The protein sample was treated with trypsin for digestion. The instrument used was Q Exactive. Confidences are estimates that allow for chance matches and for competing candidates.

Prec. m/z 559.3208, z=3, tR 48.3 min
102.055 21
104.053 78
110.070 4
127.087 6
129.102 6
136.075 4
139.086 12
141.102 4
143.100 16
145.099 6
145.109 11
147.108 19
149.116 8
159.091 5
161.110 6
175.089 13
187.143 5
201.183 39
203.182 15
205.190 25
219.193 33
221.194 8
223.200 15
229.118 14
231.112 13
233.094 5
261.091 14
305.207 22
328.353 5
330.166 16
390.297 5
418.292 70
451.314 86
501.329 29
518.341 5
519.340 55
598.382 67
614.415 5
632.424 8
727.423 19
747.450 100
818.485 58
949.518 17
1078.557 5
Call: [iTRAQ8plex]-LTIDAMEFK[iTRAQ8plex], 99%
Mods: an iTRAQ 8-plex tag on the N-terminus and an iTRAQ 8-plex tag on K9 | Monoisotopic mass: 1674.9476 Da | Precursor error: -4.2 ppm | Explained intensity: 69% | Backbone bonds with an ion: 8 of 8 | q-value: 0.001 | Protein match: Carnitine O-palmitoyltransferase 2, mitochondrial (A0A192ABE1) | Protein positions: 452-460 | Measured neutral mass: 1674.941 Da | Order not fixed by the main ion series: none
Assigned peaks: 102.055 = E immonium; 104.053 = M immonium; 229.118 = int ID; 305.207 = tag ion; 330.166 = int TID; 390.297 = a1; 418.292 = b1; 451.314 = y1; 501.329 = b2-18; 519.340 = b2; 598.382 = y2; 614.415 = b3-18; 632.424 = b3; 727.423 = y3; 747.450 = b4; 818.485 = b5; 949.518 = b6; 1078.557 = b7